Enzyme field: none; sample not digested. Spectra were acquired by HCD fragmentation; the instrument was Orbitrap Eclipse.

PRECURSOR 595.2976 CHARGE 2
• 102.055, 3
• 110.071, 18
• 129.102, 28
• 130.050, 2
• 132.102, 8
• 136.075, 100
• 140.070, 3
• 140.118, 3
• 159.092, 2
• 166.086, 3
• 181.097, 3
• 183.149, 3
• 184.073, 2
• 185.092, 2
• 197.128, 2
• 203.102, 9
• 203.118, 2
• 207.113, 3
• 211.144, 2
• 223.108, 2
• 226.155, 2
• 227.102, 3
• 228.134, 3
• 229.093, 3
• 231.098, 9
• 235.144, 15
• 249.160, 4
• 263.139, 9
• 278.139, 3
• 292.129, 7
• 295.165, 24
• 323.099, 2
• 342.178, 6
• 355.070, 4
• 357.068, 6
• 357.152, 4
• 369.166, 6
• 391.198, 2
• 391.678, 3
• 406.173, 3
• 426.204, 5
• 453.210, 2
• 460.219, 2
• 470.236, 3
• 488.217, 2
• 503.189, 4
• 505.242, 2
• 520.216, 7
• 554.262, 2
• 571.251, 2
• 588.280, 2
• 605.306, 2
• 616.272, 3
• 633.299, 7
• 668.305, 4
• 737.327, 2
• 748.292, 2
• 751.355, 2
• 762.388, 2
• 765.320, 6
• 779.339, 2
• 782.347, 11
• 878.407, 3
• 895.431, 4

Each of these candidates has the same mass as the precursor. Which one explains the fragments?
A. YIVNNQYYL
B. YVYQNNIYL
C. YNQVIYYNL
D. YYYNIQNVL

B
The counts of b and y ions that match are 3 for A, 8 for B, 3 for C and 1 for D.

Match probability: 99%
Assigned peaks: y1 132.10 | y2 295.17 | b2 263.14 | b3 426.20 | b4 554.26 | b5 668.31 | b6 782.35 | b7 895.43 | b6-NH3 765.32 | b7-NH3 878.41 | a2 235.14 | internal NI 228.13 | internal NN 229.09 | internal YQ 292.13 | internal NNI 342.18 | internal QNN 357.15 | internal VYQ 391.20 | internal YQN 406.17 | internal QNNI 470.24 | internal VYQN 505.24 | internal YQNN 520.22 | Imm-Y 136.08